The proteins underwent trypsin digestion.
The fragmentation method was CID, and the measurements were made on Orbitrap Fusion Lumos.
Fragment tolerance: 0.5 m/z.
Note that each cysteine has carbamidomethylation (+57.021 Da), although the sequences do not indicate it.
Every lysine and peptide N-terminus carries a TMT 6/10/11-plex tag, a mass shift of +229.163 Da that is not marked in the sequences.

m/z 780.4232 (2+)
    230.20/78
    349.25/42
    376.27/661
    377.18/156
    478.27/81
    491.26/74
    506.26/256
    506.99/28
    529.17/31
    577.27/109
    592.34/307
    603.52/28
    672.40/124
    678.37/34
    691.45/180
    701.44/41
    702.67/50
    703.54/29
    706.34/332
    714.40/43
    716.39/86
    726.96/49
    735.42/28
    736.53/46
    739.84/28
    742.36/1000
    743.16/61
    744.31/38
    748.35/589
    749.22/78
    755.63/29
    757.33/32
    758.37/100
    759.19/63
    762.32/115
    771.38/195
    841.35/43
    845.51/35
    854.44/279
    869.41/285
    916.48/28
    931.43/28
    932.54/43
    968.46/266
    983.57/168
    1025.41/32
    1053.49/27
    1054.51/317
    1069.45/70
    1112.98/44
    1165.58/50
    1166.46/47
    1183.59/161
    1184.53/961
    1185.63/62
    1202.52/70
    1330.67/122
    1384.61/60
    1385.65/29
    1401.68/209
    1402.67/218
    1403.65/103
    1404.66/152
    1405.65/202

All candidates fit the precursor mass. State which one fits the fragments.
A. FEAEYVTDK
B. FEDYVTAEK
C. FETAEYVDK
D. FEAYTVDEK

A, namely FEAEYVTDK.

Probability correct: 0.99
Marked peaks:
  349.25 a1+
  376.27 y1+
  377.18 b1+
  478.27 a2+
  491.26 y2+
  506.26 b2+
  577.27 b3+
  592.34 y3+
  678.37 a4+
  691.45 y4+
  706.34 b4+
  771.38 p-H2O++
  841.35 a5+
  854.44 y5+
  869.41 b5+
  968.46 b6+
  983.57 y6+
  1054.51 y7+
  1069.45 b7+
  1165.58 y8-H2O+
  1183.59 y8+
  1184.53 b8+
  1185.63 b8+ iso1